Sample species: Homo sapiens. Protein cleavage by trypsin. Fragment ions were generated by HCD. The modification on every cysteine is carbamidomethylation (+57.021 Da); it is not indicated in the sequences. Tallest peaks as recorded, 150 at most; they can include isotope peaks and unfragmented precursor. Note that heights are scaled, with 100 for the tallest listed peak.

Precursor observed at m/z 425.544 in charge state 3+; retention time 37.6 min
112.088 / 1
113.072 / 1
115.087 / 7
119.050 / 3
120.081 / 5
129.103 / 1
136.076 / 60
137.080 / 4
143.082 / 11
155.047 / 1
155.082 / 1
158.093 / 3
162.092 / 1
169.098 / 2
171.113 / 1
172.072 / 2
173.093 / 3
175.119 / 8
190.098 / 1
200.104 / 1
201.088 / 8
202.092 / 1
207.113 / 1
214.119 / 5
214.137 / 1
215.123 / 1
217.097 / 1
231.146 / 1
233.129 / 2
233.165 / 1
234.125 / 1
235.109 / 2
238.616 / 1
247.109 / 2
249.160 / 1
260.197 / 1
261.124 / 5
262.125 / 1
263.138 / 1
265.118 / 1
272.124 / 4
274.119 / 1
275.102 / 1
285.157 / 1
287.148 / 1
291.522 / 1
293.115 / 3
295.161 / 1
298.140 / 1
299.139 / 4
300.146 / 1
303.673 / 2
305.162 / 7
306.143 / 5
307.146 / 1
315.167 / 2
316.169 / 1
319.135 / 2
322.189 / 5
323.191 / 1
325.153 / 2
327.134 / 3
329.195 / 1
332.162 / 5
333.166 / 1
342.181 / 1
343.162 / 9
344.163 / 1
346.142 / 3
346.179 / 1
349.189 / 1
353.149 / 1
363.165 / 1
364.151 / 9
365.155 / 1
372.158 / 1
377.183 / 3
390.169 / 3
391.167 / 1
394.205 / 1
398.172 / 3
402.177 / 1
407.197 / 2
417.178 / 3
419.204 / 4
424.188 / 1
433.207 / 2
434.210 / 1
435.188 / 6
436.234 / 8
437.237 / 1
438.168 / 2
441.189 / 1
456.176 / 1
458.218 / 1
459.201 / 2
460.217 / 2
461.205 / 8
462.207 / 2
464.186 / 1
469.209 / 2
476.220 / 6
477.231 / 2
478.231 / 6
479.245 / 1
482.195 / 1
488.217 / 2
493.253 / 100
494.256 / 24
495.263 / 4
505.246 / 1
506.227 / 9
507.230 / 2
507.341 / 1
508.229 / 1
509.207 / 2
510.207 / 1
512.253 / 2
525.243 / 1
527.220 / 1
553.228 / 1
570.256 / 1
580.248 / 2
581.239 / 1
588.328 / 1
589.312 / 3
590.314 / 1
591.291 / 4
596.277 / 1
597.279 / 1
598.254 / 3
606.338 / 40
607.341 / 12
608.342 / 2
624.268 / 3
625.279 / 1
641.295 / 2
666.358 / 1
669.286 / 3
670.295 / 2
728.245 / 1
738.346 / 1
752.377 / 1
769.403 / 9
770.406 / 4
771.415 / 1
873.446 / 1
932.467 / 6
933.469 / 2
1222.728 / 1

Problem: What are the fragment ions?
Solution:
m/z 112.088: imm(R-17)
m/z 115.087: a2
m/z 120.081: imm(F)
m/z 136.076: imm(Y)
m/z 137.080: imm(Y) 13C
m/z 143.082: b2
m/z 158.093: y1-17
m/z 171.113: int(LG)
m/z 172.072: int(GN)
m/z 173.093: int(AQ(deam)-28)
m/z 175.119: y1
m/z 201.088: int(AQ(deam))
m/z 202.092: int(AQ(deam)) 13C
m/z 214.119: b3
m/z 215.123: b3 13C
m/z 238.616: y4-17^2
m/z 265.118: int(Q(deam)Y-28)
m/z 272.124: int(AAQ(deam))
m/z 285.157: int(LGN)
m/z 293.115: int(Q(deam)Y)
m/z 295.161: y5-17^2
m/z 299.139: int(YY-28)
m/z 300.146: int(YY-28) 13C
m/z 303.673: y5^2
m/z 305.162: y2-17
m/z 315.167: a4
m/z 316.169: a4 13C
m/z 322.189: y2
m/z 323.191: y2 13C
m/z 325.153: b4-18
m/z 327.134: int(YY)
m/z 343.162: b4
m/z 344.163: b4 13C
m/z 364.151: int(AQ(deam)Y)
m/z 365.155: int(AQ(deam)Y) 13C
m/z 419.204: y3-17
m/z 435.188: int(AAQ(deam)Y)
m/z 436.234: y3
m/z 437.237: y3 13C
m/z 456.176: int(Q(deam)YY)
m/z 478.231: a5
m/z 488.217: b5-18
m/z 493.253: y4
m/z 494.256: y4 13C
m/z 495.263: y4 13C2
m/z 506.227: b5
m/z 507.230: b5 13C
m/z 508.229: b5 13C2
m/z 527.220: int(AQ(deam)YY)
m/z 589.312: y5-17
m/z 590.314: y5-17 13C
m/z 606.338: y5
m/z 607.341: y5 13C
m/z 608.342: y5 13C2
m/z 641.295: a6
m/z 669.286: b6
m/z 752.377: y6-17
m/z 769.403: y6
m/z 770.406: y6 13C
m/z 771.415: y6 13C2
m/z 932.467: y7
m/z 933.469: y7 13C

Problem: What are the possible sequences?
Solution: AAAQ(deam)YYLGNFR
Reliability: very strong, 99%
Could also be: none close

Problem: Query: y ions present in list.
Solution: y1, y2, y3, y4, y5, y6 and y7.

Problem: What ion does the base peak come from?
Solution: The peak at m/z 493.253 belongs to y4, i.e. the last 4 residues (GNFR), charge 1+.